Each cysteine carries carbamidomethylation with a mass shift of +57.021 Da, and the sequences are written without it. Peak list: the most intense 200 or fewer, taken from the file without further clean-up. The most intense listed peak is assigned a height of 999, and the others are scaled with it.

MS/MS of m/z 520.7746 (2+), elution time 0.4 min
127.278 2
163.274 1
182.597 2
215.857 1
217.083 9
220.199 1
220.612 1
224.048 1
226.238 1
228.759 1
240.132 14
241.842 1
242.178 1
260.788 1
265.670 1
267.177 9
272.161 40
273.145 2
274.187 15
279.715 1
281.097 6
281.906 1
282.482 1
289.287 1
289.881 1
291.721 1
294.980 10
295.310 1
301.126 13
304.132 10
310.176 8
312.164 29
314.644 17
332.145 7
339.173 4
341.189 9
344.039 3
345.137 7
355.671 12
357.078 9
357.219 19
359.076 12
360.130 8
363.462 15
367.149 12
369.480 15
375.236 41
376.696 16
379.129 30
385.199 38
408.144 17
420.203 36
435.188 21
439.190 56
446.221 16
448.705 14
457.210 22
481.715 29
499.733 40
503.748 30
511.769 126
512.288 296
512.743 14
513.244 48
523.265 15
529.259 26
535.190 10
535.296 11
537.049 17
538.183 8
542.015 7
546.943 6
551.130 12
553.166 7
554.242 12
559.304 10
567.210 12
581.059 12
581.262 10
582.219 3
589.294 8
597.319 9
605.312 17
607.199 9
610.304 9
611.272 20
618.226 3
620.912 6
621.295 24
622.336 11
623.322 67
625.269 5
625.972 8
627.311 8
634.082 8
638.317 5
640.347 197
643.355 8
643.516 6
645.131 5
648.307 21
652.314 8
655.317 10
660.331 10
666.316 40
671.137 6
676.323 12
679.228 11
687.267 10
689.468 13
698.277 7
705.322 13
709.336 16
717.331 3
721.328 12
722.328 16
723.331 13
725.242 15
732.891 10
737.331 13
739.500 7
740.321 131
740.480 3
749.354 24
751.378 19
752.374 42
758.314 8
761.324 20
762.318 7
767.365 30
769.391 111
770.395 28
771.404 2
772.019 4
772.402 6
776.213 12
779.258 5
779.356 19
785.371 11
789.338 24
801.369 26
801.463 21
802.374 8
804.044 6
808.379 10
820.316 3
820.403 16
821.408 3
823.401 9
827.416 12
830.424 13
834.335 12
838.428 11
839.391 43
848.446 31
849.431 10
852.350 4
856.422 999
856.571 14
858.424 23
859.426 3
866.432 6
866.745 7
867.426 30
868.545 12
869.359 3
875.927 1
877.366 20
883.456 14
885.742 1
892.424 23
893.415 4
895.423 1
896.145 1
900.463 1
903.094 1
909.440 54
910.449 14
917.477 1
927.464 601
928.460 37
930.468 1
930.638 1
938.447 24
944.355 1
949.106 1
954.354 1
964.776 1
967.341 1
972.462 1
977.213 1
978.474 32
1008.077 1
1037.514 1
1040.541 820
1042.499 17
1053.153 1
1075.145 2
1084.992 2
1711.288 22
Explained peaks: 856.422 is y7, 1040.541 is precursor, 927.464 is y8, 512.288 is y4, 640.347 is y5, 511.769 is precursor-H2O 2+, 769.391 is y6, 623.322 is y5-NH3, 909.440 is y8-H2O, 839.391 is y7-NH3, 752.374 is y6-NH3, 375.236 is y3, 666.316 is b6, 272.161 is b3, 385.199 is y6 2+, 928.460 is y8 iso1, 420.203 is y7-NH3 2+, 767.365 is b7, 312.164 is y5-NH3 2+, 770.395 is y6 iso1, 529.259 is b5, 749.354 is b7-H2O, 648.307 is b6-H2O, 751.378 is y6-H2O, 357.219 is y3-H2O, 274.187 is y2, 910.449 is y8-H2O iso1, 622.336 is y5-H2O, 217.083 is int SE, 345.137 is int SEQ, 866.432 is b8, 771.404 is y6 iso2
Match: LASEQHTVR
Confidence: 0.99
Modifications: none
Monoisotopic mass: 1039.5411 Da
Mass error: -6.2 ppm
Matched intensity: 68%
Backbone bonds with an ion: 8 of 8
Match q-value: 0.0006
Neutral mass: 1039.535 Da

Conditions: The digesting enzyme was trypsin. Instrument: timsTOF Pro.